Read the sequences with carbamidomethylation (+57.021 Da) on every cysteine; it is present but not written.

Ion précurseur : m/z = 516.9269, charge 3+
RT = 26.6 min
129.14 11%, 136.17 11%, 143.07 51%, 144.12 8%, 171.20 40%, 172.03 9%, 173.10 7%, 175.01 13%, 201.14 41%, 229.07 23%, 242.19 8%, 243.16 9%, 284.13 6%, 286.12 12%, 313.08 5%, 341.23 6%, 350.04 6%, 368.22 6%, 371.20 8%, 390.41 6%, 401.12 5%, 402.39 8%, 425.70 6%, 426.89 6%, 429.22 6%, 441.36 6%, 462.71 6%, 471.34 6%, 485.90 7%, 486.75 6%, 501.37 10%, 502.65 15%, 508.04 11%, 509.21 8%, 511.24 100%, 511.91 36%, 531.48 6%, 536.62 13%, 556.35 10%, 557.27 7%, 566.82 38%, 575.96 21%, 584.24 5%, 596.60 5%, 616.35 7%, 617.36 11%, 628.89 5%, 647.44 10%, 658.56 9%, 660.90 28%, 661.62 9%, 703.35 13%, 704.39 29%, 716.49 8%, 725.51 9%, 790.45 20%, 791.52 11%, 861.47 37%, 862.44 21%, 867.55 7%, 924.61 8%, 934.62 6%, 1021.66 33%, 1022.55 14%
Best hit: VEGIEPGYGEGASKR, probability 0.99
Share of listed intensity explained: 33%
Source protein: Ribonuclease 3 (rnc, A0A1P8QUP5)
Protein positions: 215-229
Species: Methylorubrum extorquens
Precursor neutral mass: 1547.759 Da
Labelled peaks: {"y1": 175.01, "y6": 647.44, "y7": 704.39, "y8": 867.55, "y9^2+": 462.71, "y10": 1021.66, "y11^2+": 575.96, "y13^2+": 660.90, "y14^2+": 725.51, "b2": 229.07, "b3": 286.12, "y11-H2O^2+": 566.82, "a2": 201.14, "a4": 371.20, "Y immonium": 136.17, "y10 M+1": 1022.55}

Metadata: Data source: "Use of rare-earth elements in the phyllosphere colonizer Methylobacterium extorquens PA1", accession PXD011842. Source species: Methylorubrum extorquens PA1. The peptides come from proteins digested with trypsin. Spectra from Orbitrap Fusion, fragmentation method HCD. Low-resolution MS/MS; allow 0.5 m/z on fragment masses.